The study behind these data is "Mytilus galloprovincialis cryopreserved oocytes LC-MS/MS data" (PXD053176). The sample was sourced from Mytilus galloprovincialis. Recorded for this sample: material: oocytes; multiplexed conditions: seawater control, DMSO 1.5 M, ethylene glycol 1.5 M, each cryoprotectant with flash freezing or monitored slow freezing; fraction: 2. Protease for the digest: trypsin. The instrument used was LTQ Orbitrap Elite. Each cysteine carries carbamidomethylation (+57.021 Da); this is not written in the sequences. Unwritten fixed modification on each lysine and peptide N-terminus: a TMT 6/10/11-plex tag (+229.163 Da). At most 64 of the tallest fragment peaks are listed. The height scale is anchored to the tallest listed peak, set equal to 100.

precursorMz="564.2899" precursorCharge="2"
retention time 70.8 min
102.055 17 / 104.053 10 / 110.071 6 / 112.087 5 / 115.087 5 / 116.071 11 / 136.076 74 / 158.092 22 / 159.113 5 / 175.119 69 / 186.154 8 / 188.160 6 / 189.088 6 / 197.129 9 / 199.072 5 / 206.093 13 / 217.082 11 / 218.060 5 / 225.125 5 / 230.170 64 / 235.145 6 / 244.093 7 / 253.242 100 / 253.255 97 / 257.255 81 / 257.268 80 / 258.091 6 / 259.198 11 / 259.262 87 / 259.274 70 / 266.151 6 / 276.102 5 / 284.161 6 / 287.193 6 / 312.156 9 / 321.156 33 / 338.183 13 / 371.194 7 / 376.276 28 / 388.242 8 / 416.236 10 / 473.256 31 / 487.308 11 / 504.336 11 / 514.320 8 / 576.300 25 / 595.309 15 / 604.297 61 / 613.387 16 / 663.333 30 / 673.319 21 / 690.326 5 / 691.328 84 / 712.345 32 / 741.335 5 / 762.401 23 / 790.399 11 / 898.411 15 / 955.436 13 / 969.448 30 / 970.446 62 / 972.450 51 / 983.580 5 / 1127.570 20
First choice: GEGMSVYR
P(correct): 99%
Modified residues: only the fixed ones | Chemical formula: C45[13C]4H79N12[15N]O15S | Calculated monoisotopic mass: 1126.5644 Da | Share of listed intensity explained: 43% | Bond coverage: 7 of 7 | Protein match: DnaJ homolog subfamily A member 2 (MGAL_10B049415, A0A8B6CJG7) | Protein's organism: Mytilus galloprovincialis | Observed mass: 1126.565 Da | Order not shown by the fragments: none
Peak identities:
m/z 102.055: imm. E
m/z 104.053: imm. M
m/z 112.087: imm. R-17
m/z 136.076: imm. Y
m/z 158.092: y1-17
m/z 175.119: y1
m/z 230.170: tag ion
m/z 258.091: int(GMS-18)
m/z 259.198: a1
m/z 276.102: int(GMS)
m/z 287.193: b1
m/z 321.156: y2-17
m/z 338.183: y2
m/z 388.242: a2
m/z 416.236: b2
m/z 473.256: b3
m/z 576.300: a4
m/z 604.297: b4
m/z 663.333: a5
m/z 673.319: b5-18
m/z 691.328: b5
m/z 712.345: y6
m/z 762.401: a6
m/z 790.399: b6
m/z 1127.570: precursor